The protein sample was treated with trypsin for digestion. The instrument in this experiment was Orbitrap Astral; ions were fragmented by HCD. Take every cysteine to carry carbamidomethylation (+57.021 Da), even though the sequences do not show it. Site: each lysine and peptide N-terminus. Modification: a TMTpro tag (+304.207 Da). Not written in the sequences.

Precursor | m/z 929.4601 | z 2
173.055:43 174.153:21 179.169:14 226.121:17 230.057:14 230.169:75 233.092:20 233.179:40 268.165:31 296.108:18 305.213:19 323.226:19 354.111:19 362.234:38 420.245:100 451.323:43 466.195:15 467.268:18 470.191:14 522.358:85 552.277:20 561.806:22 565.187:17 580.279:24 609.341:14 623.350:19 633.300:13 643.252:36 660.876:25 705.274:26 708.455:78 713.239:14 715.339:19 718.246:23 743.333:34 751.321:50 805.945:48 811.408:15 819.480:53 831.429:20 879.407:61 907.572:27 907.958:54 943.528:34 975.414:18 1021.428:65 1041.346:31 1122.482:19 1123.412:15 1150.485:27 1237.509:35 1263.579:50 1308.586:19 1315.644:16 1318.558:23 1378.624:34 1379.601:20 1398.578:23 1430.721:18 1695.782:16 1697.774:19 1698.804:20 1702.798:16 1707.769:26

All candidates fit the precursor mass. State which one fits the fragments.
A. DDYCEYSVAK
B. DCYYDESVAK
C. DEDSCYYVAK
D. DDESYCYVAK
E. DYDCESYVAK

DCYYDESVAK, choice B.

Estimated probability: 99%
Assigned peaks:
mz,ion
451.323,y1
522.358,y2
708.455,y4
420.245,b1
580.279,b2
743.333,b3
1021.428,b5
1150.485,b6
1237.509,b7
819.480,y5-18
1318.558,b8-18
552.277,a2
715.339,a3
1122.482,a6